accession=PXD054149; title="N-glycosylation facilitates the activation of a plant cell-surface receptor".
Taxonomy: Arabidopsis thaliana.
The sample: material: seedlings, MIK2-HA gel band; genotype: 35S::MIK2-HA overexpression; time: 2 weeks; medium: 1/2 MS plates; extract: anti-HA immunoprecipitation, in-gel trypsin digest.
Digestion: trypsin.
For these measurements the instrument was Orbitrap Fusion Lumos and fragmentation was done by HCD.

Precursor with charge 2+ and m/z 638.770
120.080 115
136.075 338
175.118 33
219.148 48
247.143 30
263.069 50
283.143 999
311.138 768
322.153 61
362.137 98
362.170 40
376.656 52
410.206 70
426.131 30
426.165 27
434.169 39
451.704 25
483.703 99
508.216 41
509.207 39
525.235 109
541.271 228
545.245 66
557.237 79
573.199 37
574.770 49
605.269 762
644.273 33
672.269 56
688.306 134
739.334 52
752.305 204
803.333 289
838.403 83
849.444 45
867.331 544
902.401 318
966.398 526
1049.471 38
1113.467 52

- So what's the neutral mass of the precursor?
  1275.525 Da, which is the difference m/z − 1.00728 multiplied by 2.

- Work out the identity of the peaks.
  175.12 -> y1, 322.15 -> y2, 508.22 -> y4, 605.27 -> y5, 752.31 -> y6, 376.66 -> y6(2+), 867.33 -> y7, 434.17 -> y7(2+), 966.40 -> y8, 483.70 -> y8(2+), 1113.47 -> y9, 557.24 -> y9(2+), 311.14 -> b2, 410.21 -> b3, 525.24 -> b4, 672.27 -> b5, 541.27 -> y5-CH4SO, 688.31 -> y6-CH4SO, 803.33 -> y7-CH4SO, 902.40 -> y8-CH4SO, 451.70 -> y8-CH4SO(2+), 1049.47 -> y9-CH4SO, 283.14 -> a2, 644.27 -> a5, 219.15 -> int. FV-CO, 247.14 -> int. FV, 263.07 -> int. DM(+15.99), 362.14 -> int. VDM(+15.99), 362.17 -> int. FVD, 509.21 -> int. FVDM(+15.99), 120.08 -> immonium F, 136.08 -> immonium Y

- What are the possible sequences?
    YFVDM(+15.99)PGEM(+15.99)R	99%

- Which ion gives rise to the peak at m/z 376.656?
  Ion: y6(2+). m/z: 376.656. Corresponds to the last 6 residues (MPGEMR), charge 2+.

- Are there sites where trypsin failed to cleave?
  Zero.

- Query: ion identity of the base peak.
  The peak at m/z 283.143 is assigned to a2, which represents the first 2 residues (YF), charge 1+, minus CO.

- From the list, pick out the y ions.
  y1, y2, y4, y5, y6, y7, y8 and y9.